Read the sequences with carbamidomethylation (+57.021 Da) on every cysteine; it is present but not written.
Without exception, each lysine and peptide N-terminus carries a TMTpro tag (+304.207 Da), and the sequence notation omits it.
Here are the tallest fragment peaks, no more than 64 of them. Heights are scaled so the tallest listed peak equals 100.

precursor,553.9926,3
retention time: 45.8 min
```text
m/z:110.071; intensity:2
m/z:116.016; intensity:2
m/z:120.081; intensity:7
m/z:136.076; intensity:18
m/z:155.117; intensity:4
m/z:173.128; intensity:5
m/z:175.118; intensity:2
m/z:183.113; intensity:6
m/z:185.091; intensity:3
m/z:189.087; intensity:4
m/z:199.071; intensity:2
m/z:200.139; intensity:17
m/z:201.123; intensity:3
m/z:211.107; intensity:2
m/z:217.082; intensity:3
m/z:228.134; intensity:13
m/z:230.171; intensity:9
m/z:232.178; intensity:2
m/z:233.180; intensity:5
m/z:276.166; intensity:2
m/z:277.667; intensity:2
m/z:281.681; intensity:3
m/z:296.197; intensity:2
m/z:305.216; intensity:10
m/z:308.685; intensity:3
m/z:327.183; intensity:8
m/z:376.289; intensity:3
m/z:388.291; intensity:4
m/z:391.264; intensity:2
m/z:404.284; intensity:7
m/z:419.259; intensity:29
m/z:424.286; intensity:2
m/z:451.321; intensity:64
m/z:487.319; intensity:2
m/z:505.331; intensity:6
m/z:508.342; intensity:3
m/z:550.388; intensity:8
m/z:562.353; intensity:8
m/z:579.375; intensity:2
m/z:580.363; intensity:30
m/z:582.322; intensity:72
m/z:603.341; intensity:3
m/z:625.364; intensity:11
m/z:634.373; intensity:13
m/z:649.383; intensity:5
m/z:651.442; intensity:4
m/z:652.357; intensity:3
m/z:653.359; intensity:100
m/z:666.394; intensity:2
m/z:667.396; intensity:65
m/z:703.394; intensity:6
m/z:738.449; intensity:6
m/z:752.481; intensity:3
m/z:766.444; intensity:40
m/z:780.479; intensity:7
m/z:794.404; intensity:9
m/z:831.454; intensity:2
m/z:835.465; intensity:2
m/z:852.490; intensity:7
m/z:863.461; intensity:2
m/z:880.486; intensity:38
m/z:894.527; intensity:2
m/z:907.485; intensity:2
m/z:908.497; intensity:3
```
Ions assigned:
mz,ion
136.076,imm(Y)
173.128,internal-IS-CO
183.113,internal-IS-H2O
189.087,internal-SE-CO
199.071,internal-SE-H2O
200.139,internal-LN-CO
201.123,internal-IS
217.082,internal-SE
228.134,internal-LN
281.681,y2-H2O++
305.216,whole tag
391.264,a1
419.259,b1
451.321,y1
562.353,y2-H2O
580.363,y2
582.322,b2
625.364,a3
649.383,y3-H2O
653.359,b3
667.396,y3
738.449,a4
766.444,b4
780.479,y4
852.490,a5
863.461,b5-NH3
880.486,b5
894.527,y5
Proposed sequence: NYALNISEK
Conf.: 99%
Elemental formula: C62[13C]14H124N14[15N]4O22
Precursor error: +4.3 ppm
Explained intensity: 80%
Backbone bonds with an ion: 8 of 8
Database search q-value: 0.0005
Protein match: Transmembrane channel-like protein 7 (TMC7, Q7Z402)
Residues: 92-100
Precursor neutral mass: 1658.956 Da
Residues the ladder does not order: none

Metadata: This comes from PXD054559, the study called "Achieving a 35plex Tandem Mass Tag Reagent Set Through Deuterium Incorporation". Taxonomy: Homo sapiens. Enzymatic digestion was performed using trypsin. Peptides were fragmented with HCD.